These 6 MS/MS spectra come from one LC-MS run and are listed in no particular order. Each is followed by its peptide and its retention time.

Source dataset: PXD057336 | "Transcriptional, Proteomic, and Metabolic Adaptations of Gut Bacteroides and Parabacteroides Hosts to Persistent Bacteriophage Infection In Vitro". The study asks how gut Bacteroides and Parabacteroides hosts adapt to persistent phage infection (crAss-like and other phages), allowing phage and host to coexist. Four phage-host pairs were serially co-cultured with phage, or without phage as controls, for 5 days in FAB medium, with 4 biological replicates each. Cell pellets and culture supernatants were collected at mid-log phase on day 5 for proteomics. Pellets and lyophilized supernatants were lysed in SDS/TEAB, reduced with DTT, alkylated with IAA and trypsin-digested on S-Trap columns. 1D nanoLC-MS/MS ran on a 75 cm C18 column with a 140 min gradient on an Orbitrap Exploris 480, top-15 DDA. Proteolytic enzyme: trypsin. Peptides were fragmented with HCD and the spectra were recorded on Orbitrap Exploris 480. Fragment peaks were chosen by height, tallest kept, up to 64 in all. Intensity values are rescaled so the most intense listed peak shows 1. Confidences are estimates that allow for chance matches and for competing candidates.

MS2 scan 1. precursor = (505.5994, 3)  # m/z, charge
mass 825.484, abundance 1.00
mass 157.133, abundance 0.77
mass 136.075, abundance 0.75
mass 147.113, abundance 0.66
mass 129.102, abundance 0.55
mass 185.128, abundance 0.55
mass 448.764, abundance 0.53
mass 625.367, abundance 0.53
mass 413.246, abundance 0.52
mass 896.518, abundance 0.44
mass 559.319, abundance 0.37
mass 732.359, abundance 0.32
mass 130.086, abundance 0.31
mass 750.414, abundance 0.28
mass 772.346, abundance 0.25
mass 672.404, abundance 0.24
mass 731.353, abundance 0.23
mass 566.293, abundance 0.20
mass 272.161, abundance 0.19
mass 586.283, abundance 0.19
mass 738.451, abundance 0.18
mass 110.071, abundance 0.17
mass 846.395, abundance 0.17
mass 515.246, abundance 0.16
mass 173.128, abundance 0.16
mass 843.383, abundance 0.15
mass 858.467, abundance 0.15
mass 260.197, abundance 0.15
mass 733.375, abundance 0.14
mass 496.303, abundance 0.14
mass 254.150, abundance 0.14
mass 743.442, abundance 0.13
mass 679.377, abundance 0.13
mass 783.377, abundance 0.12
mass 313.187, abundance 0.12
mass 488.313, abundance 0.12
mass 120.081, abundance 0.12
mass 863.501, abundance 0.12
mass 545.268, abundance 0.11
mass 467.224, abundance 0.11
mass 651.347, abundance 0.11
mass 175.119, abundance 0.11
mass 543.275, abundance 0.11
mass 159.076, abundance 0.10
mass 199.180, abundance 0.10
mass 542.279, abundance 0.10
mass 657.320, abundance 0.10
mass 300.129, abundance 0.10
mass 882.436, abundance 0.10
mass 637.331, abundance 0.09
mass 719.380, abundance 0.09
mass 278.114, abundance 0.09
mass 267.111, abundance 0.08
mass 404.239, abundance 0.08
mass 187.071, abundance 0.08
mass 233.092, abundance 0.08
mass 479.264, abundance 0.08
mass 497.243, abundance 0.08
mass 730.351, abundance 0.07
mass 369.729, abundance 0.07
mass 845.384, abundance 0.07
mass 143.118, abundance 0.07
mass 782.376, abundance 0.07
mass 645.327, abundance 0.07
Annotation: 129.102 -> y(1)-H2O, 130.086 -> y(1)-NH3, 147.113 -> y(1), 260.197 -> y(2), 300.129 -> int NNA, 515.246 -> b(4), 559.319 -> y(5), 586.283 -> b(5), 657.320 -> b(6), 672.404 -> y(6), 743.442 -> y(7), 772.346 -> b(7), 843.383 -> b(8), 858.467 -> y(8)
What it could be:
1) KEQEAADALNNAIK | 99%
Recorded at 46.1 min

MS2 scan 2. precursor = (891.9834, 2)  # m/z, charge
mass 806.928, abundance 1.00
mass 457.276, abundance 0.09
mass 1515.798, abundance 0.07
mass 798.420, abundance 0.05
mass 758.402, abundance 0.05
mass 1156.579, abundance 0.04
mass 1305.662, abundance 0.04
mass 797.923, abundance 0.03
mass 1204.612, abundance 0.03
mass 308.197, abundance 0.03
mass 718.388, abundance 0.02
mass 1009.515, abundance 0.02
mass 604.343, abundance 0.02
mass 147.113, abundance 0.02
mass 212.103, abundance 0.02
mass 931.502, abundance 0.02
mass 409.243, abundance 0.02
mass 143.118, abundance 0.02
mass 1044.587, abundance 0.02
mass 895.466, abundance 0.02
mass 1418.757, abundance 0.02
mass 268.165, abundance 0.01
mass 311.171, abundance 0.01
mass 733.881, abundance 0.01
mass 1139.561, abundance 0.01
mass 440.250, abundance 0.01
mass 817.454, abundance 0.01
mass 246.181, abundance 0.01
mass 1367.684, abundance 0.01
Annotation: 143.118 -> a(2), 147.113 -> y(1), 212.103 -> int PN, 246.181 -> y(2), 268.165 -> b(3), 308.197 -> int LPP, 311.171 -> int PNV, 409.243 -> int PPLT, 440.250 -> y(4)-NH3, 457.276 -> y(4), 604.343 -> y(5), 718.388 -> y(6), 758.402 -> y(13)^2, 797.923 -> y(14)-H2O^2, 798.420 -> y(14)-NH3^2, 806.928 -> y(14)^2, 817.454 -> y(7), 931.502 -> y(8), 1044.587 -> y(9), 1204.612 -> y(10), 1305.662 -> y(11), 1418.757 -> y(12), 1515.798 -> y(13)
What it could be:
1) GLPPLTC(+57.02)LNVNFPNVK | 99%
Recorded at 100.5 min

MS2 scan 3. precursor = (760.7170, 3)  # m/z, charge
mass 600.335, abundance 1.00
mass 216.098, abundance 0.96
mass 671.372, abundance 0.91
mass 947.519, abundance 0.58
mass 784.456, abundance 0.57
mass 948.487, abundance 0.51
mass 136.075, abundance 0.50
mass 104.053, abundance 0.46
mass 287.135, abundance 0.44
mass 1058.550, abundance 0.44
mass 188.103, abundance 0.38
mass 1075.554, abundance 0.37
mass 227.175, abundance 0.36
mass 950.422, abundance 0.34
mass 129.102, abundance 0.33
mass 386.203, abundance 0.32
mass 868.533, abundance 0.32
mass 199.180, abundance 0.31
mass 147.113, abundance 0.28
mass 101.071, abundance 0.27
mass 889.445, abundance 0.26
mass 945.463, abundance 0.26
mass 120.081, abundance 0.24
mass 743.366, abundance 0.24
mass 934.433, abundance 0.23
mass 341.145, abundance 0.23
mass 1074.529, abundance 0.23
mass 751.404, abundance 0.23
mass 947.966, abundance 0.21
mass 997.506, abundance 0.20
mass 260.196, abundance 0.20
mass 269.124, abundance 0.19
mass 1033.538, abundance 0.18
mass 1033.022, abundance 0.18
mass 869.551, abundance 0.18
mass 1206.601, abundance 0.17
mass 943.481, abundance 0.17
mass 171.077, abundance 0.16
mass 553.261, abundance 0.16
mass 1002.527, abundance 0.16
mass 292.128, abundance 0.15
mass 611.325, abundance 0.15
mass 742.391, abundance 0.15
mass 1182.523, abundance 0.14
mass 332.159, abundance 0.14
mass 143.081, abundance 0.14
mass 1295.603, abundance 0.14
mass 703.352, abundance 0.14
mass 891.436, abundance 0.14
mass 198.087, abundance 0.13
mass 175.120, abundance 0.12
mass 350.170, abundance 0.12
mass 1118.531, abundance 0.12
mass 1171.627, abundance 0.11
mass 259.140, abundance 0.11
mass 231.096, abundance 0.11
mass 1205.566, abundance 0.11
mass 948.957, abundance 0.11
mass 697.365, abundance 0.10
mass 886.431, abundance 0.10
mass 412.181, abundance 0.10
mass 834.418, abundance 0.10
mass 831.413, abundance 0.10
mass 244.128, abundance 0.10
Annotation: 101.071 -> immonium Q, 104.053 -> immonium M, 129.102 -> y(1)-H2O, 136.075 -> immonium Y, 147.113 -> y(1), 188.103 -> a(2), 198.087 -> b(2)-H2O, 216.098 -> b(2), 244.128 -> int DK, 259.140 -> a(3), 260.196 -> y(2), 269.124 -> b(3)-H2O, 287.135 -> b(3), 292.128 -> int QY, 341.145 -> int PQD, 386.203 -> b(4), 412.181 -> int APQD, 600.335 -> y(5), 671.372 -> y(6), 784.456 -> y(7), 891.436 -> y(15)^2, 943.481 -> b(9), 947.519 -> y(8), 947.966 -> y(16)^2, 997.506 -> y(17)^2, 1033.022 -> y(18)^2, 1058.550 -> y(9)-NH3, 1074.529 -> b(10), 1205.566 -> b(11)
What it could be:
1) NTAVIDKSNMMQYIAPQDLK | 99%
Recorded at 78.0 min

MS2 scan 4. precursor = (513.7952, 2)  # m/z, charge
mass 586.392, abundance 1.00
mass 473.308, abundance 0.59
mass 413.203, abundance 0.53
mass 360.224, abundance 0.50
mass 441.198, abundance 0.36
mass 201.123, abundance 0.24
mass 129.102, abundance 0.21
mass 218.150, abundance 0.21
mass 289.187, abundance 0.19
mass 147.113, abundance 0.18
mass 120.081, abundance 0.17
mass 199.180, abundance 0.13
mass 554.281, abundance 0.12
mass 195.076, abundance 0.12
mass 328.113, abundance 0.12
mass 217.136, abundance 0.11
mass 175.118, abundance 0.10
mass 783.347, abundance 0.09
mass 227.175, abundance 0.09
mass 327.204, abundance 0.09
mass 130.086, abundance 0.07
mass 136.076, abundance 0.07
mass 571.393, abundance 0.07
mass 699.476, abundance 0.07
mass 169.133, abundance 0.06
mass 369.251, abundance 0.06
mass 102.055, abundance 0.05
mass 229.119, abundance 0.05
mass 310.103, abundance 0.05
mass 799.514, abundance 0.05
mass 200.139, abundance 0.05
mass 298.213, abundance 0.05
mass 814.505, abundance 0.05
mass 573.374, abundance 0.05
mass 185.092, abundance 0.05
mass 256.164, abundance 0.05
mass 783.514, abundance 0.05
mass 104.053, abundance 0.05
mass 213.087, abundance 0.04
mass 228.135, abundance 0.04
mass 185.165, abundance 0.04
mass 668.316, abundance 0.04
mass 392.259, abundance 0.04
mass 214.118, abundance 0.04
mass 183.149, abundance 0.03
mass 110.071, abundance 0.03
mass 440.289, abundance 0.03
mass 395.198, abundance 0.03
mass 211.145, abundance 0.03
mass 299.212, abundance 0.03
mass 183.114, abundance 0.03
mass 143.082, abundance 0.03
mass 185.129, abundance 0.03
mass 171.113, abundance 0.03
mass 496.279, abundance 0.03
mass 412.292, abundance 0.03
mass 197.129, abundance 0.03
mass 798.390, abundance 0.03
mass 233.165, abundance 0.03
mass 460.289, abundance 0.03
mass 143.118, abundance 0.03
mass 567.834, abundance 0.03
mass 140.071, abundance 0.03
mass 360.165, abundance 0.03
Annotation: 129.102 -> y(1)-H2O, 130.086 -> y(1)-NH3, 143.082 -> int AA, 147.113 -> y(1), 185.092 -> a(2), 185.129 -> int IA, 195.076 -> b(2)-H2O, 199.180 -> int IL-CO, 200.139 -> y(2)-H2O, 201.123 -> y(2)-NH3, 213.087 -> b(2), 214.118 -> int AAA, 218.150 -> y(2), 227.175 -> int IL, 229.119 -> int DI, 256.164 -> int IAA, 289.187 -> y(3), 298.213 -> int LIA, 310.103 -> b(3)-H2O, 327.204 -> int IAAA, 328.113 -> b(3), 360.224 -> y(4), 369.251 -> int LIAA, 413.203 -> a(4), 441.198 -> b(4), 473.308 -> y(5), 554.281 -> b(5), 586.392 -> y(6), 699.476 -> y(7), 814.505 -> y(8)
What it could be:
1) (-17.03)-QTDILIAAAK | 99%
Recorded at 88.5 min

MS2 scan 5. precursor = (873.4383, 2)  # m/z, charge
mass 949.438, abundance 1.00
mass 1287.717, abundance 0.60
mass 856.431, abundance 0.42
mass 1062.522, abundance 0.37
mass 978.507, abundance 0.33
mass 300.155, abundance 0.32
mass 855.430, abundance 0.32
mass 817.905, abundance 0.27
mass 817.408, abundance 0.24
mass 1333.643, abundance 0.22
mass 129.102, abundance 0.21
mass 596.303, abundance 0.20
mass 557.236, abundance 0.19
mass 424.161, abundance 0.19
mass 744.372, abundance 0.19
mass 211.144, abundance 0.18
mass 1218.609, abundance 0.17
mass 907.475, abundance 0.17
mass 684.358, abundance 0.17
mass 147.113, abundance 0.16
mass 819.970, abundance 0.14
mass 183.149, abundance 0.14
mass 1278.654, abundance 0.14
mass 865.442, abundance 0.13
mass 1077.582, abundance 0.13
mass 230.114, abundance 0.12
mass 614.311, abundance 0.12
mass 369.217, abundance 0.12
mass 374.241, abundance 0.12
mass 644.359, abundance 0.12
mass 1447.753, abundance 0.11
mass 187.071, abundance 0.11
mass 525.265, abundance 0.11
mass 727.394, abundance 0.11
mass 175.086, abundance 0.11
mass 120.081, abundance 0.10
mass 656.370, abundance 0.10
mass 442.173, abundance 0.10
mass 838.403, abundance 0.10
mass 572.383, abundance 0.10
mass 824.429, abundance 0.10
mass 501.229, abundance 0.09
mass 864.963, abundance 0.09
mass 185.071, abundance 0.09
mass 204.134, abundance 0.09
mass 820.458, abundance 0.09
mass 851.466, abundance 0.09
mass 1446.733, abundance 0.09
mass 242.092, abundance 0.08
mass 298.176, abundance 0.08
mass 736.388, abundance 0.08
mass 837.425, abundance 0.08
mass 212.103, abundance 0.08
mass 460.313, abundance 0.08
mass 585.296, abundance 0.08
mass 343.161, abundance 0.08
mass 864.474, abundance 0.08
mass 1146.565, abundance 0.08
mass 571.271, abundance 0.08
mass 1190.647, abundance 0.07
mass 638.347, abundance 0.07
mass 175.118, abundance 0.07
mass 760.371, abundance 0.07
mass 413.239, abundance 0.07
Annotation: 175.118 -> y(1), 187.071 -> b(2), 300.155 -> b(3), 413.239 -> b(4), 585.296 -> b(6), 684.358 -> b(7), 949.438 -> y(8), 1062.522 -> y(9), 1218.609 -> y(11), 1333.643 -> y(12), 1446.733 -> y(13)
What it could be:
1) DAILDGVIPNEYEAAR | 99%
Recorded at 91.3 min

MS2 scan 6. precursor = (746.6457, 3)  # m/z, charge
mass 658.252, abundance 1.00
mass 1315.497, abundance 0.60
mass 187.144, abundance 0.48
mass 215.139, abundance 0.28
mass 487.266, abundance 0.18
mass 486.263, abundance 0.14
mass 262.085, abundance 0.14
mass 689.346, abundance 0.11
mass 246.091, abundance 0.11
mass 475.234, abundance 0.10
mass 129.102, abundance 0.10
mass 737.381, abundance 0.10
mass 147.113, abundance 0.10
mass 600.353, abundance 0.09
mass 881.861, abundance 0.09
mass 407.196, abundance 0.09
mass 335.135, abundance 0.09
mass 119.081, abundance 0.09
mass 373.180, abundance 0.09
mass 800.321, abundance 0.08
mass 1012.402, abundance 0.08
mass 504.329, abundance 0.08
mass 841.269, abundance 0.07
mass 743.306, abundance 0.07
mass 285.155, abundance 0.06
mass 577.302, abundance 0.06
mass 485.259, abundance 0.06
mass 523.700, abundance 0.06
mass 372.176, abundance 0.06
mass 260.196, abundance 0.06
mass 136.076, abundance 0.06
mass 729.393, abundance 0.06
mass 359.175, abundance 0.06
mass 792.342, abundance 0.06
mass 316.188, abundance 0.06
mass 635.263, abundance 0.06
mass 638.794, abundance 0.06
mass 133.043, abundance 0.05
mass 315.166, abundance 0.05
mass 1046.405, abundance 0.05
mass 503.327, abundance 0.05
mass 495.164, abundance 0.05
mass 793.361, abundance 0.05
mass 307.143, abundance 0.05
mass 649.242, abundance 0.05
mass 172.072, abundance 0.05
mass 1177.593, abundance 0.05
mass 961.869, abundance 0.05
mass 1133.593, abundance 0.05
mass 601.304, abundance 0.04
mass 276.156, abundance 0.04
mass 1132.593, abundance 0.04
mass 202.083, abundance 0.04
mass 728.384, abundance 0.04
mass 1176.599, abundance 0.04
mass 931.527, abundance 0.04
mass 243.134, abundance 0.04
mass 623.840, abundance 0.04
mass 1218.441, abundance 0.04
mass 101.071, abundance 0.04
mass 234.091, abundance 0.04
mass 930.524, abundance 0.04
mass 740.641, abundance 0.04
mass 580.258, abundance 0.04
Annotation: 129.102 -> y(1)-H2O, 133.043 -> immonium C(cam), 136.076 -> immonium Y, 147.113 -> y(1), 172.072 -> int NG, 187.144 -> a(2), 215.139 -> b(2), 234.091 -> int TC(+57.02)-CO, 262.085 -> int TC(+57.02), 285.155 -> int NGI, 307.143 -> y(2), 316.188 -> b(3), 335.135 -> int YNG, 475.234 -> y(4), 495.164 -> int C(+57.02)YNG, 523.700 -> y(9)^2, 635.263 -> y(5), 649.242 -> y(12)-H2O^2, 658.252 -> y(12)^2, 740.641 -> p-H2O^3, 743.306 -> y(14)^2, 792.342 -> b(7)-H2O, 800.321 -> y(15)^2, 881.861 -> y(16)^2, 961.869 -> y(17)^2, 1012.402 -> y(18)^2, 1046.405 -> y(9), 1218.441 -> y(11), 1315.497 -> y(12)
What it could be:
1) TLTC(+57.02)YNGIPGDGC(+57.02)GHC(+57.02)PAC(+57.02)K | 99%
Recorded at 48.7 min